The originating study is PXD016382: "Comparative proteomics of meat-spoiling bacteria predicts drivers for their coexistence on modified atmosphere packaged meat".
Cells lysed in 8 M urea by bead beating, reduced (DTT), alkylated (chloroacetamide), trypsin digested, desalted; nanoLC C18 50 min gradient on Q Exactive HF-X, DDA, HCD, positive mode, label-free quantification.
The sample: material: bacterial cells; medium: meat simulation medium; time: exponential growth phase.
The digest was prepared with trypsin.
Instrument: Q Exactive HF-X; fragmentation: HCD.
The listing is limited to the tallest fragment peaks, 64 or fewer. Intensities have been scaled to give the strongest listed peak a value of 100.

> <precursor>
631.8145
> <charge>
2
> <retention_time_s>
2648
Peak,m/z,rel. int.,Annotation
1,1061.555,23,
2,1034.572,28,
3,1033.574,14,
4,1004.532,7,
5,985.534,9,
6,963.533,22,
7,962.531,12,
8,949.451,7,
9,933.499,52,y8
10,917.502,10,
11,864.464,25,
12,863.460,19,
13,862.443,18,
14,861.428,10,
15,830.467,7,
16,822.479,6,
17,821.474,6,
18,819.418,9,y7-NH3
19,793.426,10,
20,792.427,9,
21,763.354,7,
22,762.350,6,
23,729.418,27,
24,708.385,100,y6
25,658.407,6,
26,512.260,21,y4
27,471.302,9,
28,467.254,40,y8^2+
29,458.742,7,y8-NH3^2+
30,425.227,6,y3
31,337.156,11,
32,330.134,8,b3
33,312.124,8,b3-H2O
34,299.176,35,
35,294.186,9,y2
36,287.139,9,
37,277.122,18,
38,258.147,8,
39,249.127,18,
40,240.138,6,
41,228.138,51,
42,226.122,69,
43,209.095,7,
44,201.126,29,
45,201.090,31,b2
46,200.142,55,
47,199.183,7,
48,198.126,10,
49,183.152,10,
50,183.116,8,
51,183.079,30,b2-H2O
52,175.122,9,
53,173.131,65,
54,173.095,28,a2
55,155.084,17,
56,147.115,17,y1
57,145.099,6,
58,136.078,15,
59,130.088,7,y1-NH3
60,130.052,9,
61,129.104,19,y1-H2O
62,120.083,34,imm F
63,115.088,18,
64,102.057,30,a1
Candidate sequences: {"EAEPQPVSMFK": "99%"}
Theoretical neutral mass: 1261.6013 Da; Explained intensity: 37%; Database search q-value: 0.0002; Measured neutral mass: 1261.614 Da; Order taken from the database: E1-A2, P4-Q5, P6-V7